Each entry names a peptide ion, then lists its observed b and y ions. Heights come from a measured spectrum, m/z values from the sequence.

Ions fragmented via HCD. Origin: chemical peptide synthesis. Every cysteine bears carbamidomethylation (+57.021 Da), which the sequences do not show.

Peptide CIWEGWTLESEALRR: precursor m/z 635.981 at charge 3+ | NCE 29
816.910, 100 = y13^2
659.349, 28 = y11^2
723.870, 23 = y12^2
274.122, 13 = b2
873.452, 5 = y14^2
175.119, 3 = y1
460.201, 3 = b3
630.838, 3 = y10^2
537.799, 2 = y9^2
731.416, 2 = y6
366.212, 1 = y6^2
589.244, 1 = b4

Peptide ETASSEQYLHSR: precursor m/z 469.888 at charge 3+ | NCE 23
553.765, 100 = y9^2
510.249, 88 = y8^2
589.283, 63 = y10^2
466.733, 22 = y7^2
399.210, 7 = y3
402.212, 7 = y6^2
639.807, 7 = y11^2
231.098, 5 = b2
675.357, 5 = y5
338.182, 4 = y5^2
512.294, 4 = y4
262.151, 3 = y2
803.416, 3 = y6
175.119, 1 = y1
200.109, 1 = y3^2

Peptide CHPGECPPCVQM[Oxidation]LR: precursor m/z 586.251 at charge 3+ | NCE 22
508.754, 100 = y8^2
741.244, 65 = b6
563.297, 32 = y4
919.449, 32 = y7
662.365, 26 = y5
419.652, 19 = b7^2
548.194, 19 = b9^2
371.126, 16 = b6^2
822.396, 16 = y6
468.179, 10 = b8^2
730.328, 10 = y12^2
298.097, 6 = b2
435.238, 6 = y3
581.214, 6 = b5
588.770, 6 = y9^2
597.728, 6 = b10^2
1016.502, 6 = y8
175.119, 3 = y1
288.203, 3 = y2
661.757, 3 = b11^2
735.275, 3 = b12^2
1095.380, 3 = b9

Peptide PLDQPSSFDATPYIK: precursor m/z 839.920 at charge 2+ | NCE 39
520.313, 100 = y4
326.171, 86 = b3
211.144, 46 = b2
260.197, 37 = y2
454.230, 22 = b4
147.113, 21 = y1
1225.610, 13 = y11
621.361, 11 = y5
423.260, 10 = y3
692.398, 9 = y6
807.425, 7 = y7
1041.525, 6 = y9
954.493, 5 = y8
987.442, 5 = b9
1128.557, 5 = y10
551.282, 3 = b5
638.314, 2 = b6
725.346, 2 = b7
872.415, 2 = b8
1058.479, 2 = b10

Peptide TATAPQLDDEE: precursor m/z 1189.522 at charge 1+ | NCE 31
845.352, 100 = y7
620.241, 11 = y5
916.389, 7 = y8
274.140, 5 = b3
345.177, 5 = b4
683.372, 4 = b7
173.092, 3 = b2
570.288, 3 = b6
748.300, 3 = y6